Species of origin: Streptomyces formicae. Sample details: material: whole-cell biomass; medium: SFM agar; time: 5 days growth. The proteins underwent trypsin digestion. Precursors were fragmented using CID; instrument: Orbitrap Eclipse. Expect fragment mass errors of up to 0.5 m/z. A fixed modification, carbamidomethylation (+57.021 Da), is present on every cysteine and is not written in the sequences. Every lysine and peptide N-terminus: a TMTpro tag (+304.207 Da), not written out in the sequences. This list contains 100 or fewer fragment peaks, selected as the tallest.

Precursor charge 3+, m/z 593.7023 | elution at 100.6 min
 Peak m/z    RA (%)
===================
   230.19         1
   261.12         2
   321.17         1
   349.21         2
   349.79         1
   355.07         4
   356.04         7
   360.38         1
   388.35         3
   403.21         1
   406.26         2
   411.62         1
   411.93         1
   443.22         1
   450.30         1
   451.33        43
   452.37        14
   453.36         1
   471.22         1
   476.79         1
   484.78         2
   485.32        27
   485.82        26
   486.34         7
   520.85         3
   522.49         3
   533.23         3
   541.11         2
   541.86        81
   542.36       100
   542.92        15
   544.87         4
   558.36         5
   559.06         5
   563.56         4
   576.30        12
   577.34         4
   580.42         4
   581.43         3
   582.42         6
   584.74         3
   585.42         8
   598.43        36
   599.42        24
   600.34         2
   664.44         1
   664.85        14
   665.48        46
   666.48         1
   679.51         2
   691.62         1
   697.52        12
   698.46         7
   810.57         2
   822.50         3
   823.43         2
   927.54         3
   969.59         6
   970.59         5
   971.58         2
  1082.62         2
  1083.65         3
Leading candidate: TTTTLFLVFK
Conf.: very high, 99%
Modifications: only the fixed ones
Calculated monoisotopic mass: 1778.0839 Da
Mass error: +0.7 ppm
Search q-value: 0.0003
Protein: Cytochrome (KY5_6931, A0A291QJP6)
Species: Streptomyces formicae
Fragment annotation: 451.33 = y1 +K, 598.43 = y2 +F, 697.52 = y3 +V, 406.26 = b1 +T, 822.50 = b5, 969.59 = b6 +F, 485.32 = b6^2, 541.86 = b7^2 +L, 664.85 = b9^2 +VF, 582.42 = b8-H2O^2, 452.37 = y1 13C, 698.46 = y3 13C